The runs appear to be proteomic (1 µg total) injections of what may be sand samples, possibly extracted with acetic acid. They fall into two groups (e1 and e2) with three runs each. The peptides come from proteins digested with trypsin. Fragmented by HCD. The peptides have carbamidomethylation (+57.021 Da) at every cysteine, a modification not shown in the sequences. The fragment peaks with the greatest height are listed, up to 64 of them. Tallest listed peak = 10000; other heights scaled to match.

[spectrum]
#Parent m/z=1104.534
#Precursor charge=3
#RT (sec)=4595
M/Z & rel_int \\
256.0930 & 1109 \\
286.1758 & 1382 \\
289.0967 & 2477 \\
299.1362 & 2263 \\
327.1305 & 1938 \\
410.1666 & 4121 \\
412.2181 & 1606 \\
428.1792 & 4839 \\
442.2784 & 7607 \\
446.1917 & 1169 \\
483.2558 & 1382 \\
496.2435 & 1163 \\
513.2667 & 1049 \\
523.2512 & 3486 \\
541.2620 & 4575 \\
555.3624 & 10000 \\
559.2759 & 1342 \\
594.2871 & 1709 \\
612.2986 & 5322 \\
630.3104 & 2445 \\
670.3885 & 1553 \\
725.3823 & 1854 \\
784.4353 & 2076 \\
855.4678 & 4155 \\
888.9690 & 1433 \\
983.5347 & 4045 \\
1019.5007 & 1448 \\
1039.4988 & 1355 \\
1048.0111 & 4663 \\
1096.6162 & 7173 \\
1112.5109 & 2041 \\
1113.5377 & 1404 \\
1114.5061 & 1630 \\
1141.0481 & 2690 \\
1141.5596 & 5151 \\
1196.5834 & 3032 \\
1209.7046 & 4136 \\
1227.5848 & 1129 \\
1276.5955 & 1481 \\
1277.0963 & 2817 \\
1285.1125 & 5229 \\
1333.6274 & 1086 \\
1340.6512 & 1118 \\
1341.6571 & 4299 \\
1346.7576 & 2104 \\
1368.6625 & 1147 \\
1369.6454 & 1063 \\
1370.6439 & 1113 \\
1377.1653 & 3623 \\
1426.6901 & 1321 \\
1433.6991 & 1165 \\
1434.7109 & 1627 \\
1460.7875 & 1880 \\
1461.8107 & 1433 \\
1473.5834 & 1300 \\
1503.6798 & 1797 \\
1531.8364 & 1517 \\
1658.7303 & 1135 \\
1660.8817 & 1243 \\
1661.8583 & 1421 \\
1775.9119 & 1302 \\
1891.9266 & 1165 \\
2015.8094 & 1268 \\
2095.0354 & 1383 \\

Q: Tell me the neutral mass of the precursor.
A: 3310.580 Da, where the mass equals 3 times (m/z − 1.00728).

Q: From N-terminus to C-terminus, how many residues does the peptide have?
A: A total of 30 residues.

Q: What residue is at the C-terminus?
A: Arginine, symbol R.

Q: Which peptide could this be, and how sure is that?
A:
- ESGATLAICQWGFDDEANHLLQANDLPAVR, probability 99%

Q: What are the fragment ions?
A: 256.0930 -> b3-H2O, 286.1758 -> internal ATL, 289.0967 -> internal CQ, 327.1305 -> b4-H2O, 428.1792 -> b5-H2O, 442.2784 -> y4, 446.1917 -> b5, 483.2558 -> y9-H2O^2+, 541.2620 -> b6-H2O, 555.3624 -> y5, 559.2759 -> b6, 612.2986 -> b7-H2O, 630.3104 -> b7, 670.3885 -> y6, 725.3823 -> b8-H2O, 784.4353 -> y7, 855.4678 -> y8, 983.5347 -> y9, 1019.5007 -> y18^2+, 1039.4988 -> y19-NH3^2+, 1048.0111 -> y19^2+, 1096.6162 -> y10, 1141.0481 -> y20^2+, 1141.5596 -> y20^2+ 13C, 1196.5834 -> y21-NH3^2+, 1209.7046 -> y11, 1276.5955 -> y22-NH3^2+, 1277.0963 -> y22-NH3^2+ 13C, 1285.1125 -> y22^2+, 1341.6571 -> y23^2+, 1346.7576 -> y12, 1368.6625 -> y24-NH3^2+, 1377.1653 -> y24^2+, 1433.6991 -> y25^2+, 1460.7875 -> y13, 1531.8364 -> y14, 1660.8817 -> y15, 1775.9119 -> y16, 2095.0354 -> y19